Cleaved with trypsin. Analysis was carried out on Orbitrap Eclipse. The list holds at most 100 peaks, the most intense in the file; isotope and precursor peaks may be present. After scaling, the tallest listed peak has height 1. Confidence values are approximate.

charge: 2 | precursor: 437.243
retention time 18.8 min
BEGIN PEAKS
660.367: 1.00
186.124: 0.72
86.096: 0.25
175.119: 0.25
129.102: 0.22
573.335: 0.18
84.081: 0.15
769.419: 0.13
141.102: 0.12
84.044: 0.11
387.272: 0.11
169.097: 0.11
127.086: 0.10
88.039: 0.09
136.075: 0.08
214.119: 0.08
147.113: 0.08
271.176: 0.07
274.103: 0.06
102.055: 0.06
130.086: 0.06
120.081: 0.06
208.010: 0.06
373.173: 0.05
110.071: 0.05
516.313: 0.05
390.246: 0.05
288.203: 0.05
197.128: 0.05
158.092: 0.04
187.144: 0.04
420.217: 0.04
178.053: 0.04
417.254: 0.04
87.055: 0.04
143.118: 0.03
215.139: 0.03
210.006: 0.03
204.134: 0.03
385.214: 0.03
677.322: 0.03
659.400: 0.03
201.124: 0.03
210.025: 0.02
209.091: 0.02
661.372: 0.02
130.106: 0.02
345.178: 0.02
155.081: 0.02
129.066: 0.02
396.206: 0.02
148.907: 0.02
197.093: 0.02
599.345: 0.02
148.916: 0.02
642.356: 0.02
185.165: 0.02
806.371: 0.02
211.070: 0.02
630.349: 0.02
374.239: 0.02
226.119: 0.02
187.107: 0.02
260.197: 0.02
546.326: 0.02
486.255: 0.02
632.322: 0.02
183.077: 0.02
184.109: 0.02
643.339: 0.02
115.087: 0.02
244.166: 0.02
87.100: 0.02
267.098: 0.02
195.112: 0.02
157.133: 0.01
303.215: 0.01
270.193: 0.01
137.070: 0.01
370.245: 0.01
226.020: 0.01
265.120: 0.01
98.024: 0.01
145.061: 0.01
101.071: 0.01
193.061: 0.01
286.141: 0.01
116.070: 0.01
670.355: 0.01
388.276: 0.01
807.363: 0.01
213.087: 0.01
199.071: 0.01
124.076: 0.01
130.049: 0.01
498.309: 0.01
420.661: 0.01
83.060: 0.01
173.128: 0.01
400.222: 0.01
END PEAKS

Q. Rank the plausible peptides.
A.
1) NVSGEVIR - 0.99

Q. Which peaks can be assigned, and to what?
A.
175.119 y1
288.203 y2
387.272 y3
516.313 y4
573.335 y5
660.367 y6
214.119 b2
158.092 y1-NH3
270.193 y2-H2O
271.176 y2-NH3
370.245 y3-NH3
642.356 y6-H2O
643.339 y6-NH3
197.093 b2-NH3
87.055 a1
186.124 a2
145.061 int SG
169.097 int VS-H2O
187.107 int VS
274.103 int SGE
286.141 int GEV
373.173 int VSGE
84.044 imm(E-H2O)
86.096 imm(L/I)
102.055 imm(E)
87.100 imm(L/I) isotope
388.276 y3 isotope
661.372 y6 isotope